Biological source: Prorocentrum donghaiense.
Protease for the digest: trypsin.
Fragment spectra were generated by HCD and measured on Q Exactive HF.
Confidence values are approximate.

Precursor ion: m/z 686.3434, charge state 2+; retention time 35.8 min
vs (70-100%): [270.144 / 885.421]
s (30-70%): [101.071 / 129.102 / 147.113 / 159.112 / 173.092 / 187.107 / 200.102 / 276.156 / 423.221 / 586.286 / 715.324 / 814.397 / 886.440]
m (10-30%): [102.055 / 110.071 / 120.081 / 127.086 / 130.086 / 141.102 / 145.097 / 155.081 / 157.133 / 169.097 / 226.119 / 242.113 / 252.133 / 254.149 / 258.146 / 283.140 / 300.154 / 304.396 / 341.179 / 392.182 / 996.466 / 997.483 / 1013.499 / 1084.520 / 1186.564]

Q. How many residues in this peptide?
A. Residues: 12.

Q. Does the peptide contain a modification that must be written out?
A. No modifications to list.

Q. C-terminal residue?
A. K, that is, lysine.

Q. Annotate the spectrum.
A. [(101.071, "immonium Q"), (102.055, "immonium E"), (120.081, "immonium F"), (129.102, "y1-H2O"), (130.086, "y1-NH3"), (145.097, "int. TA-CO"), (147.113, "y1"), (155.081, "int. TA-H2O"), (159.112, "a2"), (169.097, "b2-H2O"), (173.092, "int. TA"), (187.107, "b2"), (200.102, "int. AQ"), (258.146, "y2-H2O"), (270.144, "b3-H2O"), (276.156, "y2"), (300.154, "int. AVE"), (341.179, "b4-H2O"), (392.182, "int. VEY"), (423.221, "y3"), (586.286, "y4"), (715.324, "y5"), (814.397, "y6"), (885.421, "y7"), (996.466, "y8-NH3"), (1013.499, "y8"), (1084.520, "y9")]

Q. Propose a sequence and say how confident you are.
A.
- VSTAQAVEYFEK, probability 99%